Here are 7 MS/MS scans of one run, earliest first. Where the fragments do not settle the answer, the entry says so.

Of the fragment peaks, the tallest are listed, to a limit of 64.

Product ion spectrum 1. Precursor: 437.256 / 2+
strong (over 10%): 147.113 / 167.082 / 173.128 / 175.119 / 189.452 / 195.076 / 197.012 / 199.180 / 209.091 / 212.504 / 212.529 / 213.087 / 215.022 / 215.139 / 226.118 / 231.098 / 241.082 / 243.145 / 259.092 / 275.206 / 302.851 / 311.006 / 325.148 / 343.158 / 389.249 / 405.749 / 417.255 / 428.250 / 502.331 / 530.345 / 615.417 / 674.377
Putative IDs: {"EELINKK": 0.50, "EEILNKK": 0.50}
Measured neutral mass: 872.497 Da
Annotation, assuming the first: y1 147.113; a2 231.098; b2-H2O 241.082; b2 259.092; y2 275.206; y3 389.249; parent-H2O²⁺ 428.250; y4 502.331; y5 615.417

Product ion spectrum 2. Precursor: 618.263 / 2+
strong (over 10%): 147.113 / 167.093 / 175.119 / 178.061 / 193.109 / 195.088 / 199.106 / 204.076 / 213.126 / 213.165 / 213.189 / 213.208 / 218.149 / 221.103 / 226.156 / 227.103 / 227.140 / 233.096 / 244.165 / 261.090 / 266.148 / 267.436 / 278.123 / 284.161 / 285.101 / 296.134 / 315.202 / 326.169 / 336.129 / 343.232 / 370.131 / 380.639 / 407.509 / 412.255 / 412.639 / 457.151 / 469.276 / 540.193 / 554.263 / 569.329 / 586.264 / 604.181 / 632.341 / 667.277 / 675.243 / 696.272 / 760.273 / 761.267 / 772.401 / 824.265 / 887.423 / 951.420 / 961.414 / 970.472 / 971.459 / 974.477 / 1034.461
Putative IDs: {"HM[Oxidation]DGM[Oxidation]YGPPAK": 0.99}
Source protein: AT-rich interactive domain-containing protein 1B (ARID1B, Q8NFD5) | Protein positions: 1445-1455 | Taxon: Homo sapiens | Measured neutral mass: 1234.511 Da
Annotation: y1 147.113; y2 218.149; b2-CH4SO 221.103; int. PPA 266.148; b2 285.101; y3 315.202; b3-CH4SO 336.129; y4 412.255; b7²⁺ 412.639; b4 457.151; y5 469.276; parent-CH4SO²⁺ 586.264; b5 604.181; y6 632.341; b7-CH4SO 760.273; y8-CH4SO 772.401; b7 824.265; y9-CH4SO 887.423; y9 951.420; y10-CH4SO 1034.461

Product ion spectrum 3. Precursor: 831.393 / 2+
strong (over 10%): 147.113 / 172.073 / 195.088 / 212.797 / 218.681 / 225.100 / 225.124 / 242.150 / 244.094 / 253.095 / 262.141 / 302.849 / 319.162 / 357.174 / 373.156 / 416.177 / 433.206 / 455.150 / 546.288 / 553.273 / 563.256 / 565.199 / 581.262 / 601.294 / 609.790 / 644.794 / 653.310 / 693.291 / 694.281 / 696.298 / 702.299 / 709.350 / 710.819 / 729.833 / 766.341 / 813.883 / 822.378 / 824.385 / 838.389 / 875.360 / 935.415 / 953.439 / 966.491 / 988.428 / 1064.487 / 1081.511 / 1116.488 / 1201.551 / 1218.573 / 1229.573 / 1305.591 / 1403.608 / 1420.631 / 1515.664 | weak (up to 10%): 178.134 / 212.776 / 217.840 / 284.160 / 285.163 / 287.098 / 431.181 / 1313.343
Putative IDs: {"LQDSHDKEYINGDK": 0.99}
Source protein: SWI/SNF-related matrix-associated actin-dependent regulator of chromatin subfamily D member 3 (SMARCD3, Q6STE5) | Protein positions: 296-309 | Taxon: Homo sapiens | Measured neutral mass: 1660.771 Da
Annotation: y1 147.113; int. NG 172.073; int. SH 225.100; b2-NH3 225.124; b2 242.150; int. QD 244.094; int. HD 253.095; y2 262.141; int. NGD 287.098; y3 319.162; b3 357.174; y4-NH3 416.177; y4 433.206; int. DSHD 455.150; y5 546.288; a5 553.273; b5-H2O 563.256; b5 581.262; y10²⁺ 609.790; y11-NH3²⁺ 644.794; y11²⁺ 653.310; b6 696.298; y12-NH3²⁺ 702.299; y6 709.350; y12²⁺ 710.819; y13-NH3²⁺ 766.341; parent-H2O²⁺ 822.378; b7 824.385; y7 838.389; b8-H2O 935.415; b8 953.439; y8 966.491; y9-NH3 1064.487; y9 1081.511; b9 1116.488; y10-NH3 1201.551; y10 1218.573; b10 1229.573; y11 1305.591; y12-NH3 1403.608; y12 1420.631; b13 1515.664

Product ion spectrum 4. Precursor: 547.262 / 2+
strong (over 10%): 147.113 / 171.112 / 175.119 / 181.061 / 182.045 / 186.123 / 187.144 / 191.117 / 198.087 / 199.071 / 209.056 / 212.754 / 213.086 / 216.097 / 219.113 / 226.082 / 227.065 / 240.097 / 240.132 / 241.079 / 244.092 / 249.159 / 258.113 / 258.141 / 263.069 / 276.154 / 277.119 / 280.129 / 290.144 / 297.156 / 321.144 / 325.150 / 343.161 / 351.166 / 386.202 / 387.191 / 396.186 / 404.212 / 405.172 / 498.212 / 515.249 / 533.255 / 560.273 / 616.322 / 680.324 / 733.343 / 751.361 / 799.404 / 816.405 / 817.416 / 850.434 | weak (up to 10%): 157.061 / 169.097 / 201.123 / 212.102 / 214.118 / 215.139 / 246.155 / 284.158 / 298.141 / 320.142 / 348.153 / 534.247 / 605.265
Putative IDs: {"ENVAFEQEK": 0.99}
Source protein: Serine beta-lactamase-like protein LACTB, mitochondrial (LACTB, P83111) | Protein positions: 244-252 | Taxon: Homo sapiens | Measured neutral mass: 1092.509 Da
Annotation: y1 147.113; int. VA 171.112; int. NV-CO 186.123; int. AF-CO 191.117; int. NV 214.118; a2 216.097; int. AF 219.113; b2-H2O 226.082; b2-NH3 227.065; b2 244.092; y2-H2O 258.141; y2 276.154; int. FE 277.119; b3-H2O 325.150; b3 343.161; int. AFE 348.153; y3-H2O 386.202; y3-NH3 387.191; b4-H2O 396.186; y3 404.212; y4-H2O 515.249; y4 533.255; y5 680.324; y6-H2O 733.343; y6 751.361; y7 850.434

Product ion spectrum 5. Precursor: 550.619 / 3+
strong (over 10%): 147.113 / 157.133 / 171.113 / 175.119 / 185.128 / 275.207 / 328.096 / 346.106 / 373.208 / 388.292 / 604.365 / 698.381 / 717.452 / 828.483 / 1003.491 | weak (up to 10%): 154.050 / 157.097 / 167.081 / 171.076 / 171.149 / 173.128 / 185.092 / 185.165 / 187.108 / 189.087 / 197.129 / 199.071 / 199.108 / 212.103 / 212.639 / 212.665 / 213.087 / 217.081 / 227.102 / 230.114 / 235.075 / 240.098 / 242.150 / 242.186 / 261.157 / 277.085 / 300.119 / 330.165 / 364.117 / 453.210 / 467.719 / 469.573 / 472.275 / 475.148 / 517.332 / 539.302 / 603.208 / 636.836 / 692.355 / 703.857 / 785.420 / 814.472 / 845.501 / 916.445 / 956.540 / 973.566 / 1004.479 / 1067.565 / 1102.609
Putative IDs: {"AIESM[Oxidation]EQQLSELKK": 0.99}
Source protein: Nucleoprotein TPR (TPR, P12270) | Protein positions: 1025-1038 | Taxon: Homo sapiens | Measured neutral mass: 1648.835 Da
Annotation: y1 147.113; a2 157.133; b2 185.128; int. ES-CO 189.087; int. ES-H2O 199.071; int. ES 217.081; int. SM[Oxidation] 235.075; int. QL 242.150; int. LK 242.186; y2 275.207; int. M[Oxidation]E 277.085; int. IES 330.165; int. ESM[Oxidation]-H2O 346.106; int. ESM[Oxidation] 364.117; y3 388.292; y4 517.332; y5 604.365; y6 717.452; y7-NH3 828.483; y7 845.501; y8-NH3 956.540; y8 973.566; y9 1102.609

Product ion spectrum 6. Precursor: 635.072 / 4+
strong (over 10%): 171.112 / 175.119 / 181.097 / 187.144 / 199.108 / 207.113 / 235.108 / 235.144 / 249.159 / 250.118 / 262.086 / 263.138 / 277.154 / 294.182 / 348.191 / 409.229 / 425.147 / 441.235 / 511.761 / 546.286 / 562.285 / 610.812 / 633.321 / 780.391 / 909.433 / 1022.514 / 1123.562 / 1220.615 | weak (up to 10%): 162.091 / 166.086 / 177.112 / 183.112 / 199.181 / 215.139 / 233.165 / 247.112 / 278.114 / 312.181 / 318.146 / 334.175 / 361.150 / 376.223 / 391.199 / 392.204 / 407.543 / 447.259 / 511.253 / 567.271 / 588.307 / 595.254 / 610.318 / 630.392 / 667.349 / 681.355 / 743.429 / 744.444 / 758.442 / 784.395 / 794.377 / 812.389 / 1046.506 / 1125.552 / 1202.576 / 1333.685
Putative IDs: {"SFIYVAVM[Oxidation]NYLPTLEFSHPHR": 0.99}
Source protein: 5'-3' exonuclease PLD3 (PLD3, Q8IV08) | Protein positions: 320-340 | Taxon: Homo sapiens | Measured neutral mass: 2536.259 Da
Annotation: int. VA 171.112; y1 175.119; int. PT-H2O 181.097; int. TL-CO 187.144; int. PT 199.108; a2 207.113; int. TL 215.139; b2 235.108; int. YV-CO 235.144; int. VM[Oxidation] 247.112; int. IY-CO 249.159; int. NY-CO 250.118; int. M[Oxidation]N 262.086; int. YV 263.138; int. IY 277.154; int. NY 278.114; y2 312.181; int. AVM[Oxidation] 318.146; int. YVA 334.175; b3 348.191; int. IYV 376.223; int. NYL 391.199; y3-NH3 392.204; y10³⁺ 407.543; y3 409.229; int. M[Oxidation]NY 425.147; int. PTLE 441.235; int. IYVA 447.259; b4 511.253; y8²⁺ 511.761; y4 546.286; y9²⁺ 562.285; b5 610.318; y10²⁺ 610.812; y5 633.321; y11²⁺ 667.349; b6 681.355; y6 780.391; y7 909.433; y8 1022.514; y9 1123.562; y10 1220.615

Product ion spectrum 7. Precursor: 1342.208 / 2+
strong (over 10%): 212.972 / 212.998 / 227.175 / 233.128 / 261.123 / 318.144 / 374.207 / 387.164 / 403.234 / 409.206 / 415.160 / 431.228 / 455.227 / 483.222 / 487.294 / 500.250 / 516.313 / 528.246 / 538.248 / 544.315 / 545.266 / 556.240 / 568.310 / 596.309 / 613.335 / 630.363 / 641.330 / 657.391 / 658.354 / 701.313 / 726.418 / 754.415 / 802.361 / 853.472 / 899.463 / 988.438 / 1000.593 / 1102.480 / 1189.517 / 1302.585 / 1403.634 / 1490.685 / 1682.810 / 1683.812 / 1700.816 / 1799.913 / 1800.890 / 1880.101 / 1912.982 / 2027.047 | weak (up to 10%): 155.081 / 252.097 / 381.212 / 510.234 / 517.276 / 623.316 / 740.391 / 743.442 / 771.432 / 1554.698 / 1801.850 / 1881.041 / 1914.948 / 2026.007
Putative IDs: {"LNGPYLIIVPLSTLSNWTYEFDK": 0.99}
Source protein: SWI/SNF-related matrix-associated actin-dependent regulator of chromatin subfamily A member 2 (SMARCA2, P51531) | Protein positions: 772-794 | Taxon: Homo sapiens | Measured neutral mass: 2682.401 Da
Annotation: int. GP 155.081; int. LI 227.175; int. PY-CO 233.128; int. PY 261.123; int. GPY 318.144; int. PYL 374.207; y3 409.206; int. GPYL 431.228; a5 517.276; b5-NH3 528.246; y4 538.248; b5 545.266; a6 630.363; b6-NH3 641.330; b6 658.354; y5 701.313; a7 743.442; b7-NH3 754.415; b7 771.432; y6 802.361; y7 988.438; y8 1102.480; y9 1189.517; y10 1302.585; y11 1403.634; y12 1490.685; y14-H2O 1682.810; y14-NH3 1683.812; y14 1700.816; y15 1799.913; y16 1912.982

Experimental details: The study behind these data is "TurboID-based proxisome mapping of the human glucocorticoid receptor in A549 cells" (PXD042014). Organism: Homo sapiens. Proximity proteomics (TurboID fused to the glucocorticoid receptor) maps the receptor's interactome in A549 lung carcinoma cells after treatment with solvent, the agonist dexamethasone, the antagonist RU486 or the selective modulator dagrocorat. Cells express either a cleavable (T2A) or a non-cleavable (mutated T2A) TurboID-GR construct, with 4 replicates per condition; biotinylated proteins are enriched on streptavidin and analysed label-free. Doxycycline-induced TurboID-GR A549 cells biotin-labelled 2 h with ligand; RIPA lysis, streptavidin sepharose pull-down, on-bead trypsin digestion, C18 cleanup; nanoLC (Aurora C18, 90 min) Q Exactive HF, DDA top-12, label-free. Sample details: strain: A549; material: cells; extract: streptavidin pull-down of biotinylated proteins. Proteolysis was carried out with trypsin. Recorded with HCD fragmentation (instrument: Q Exactive HF).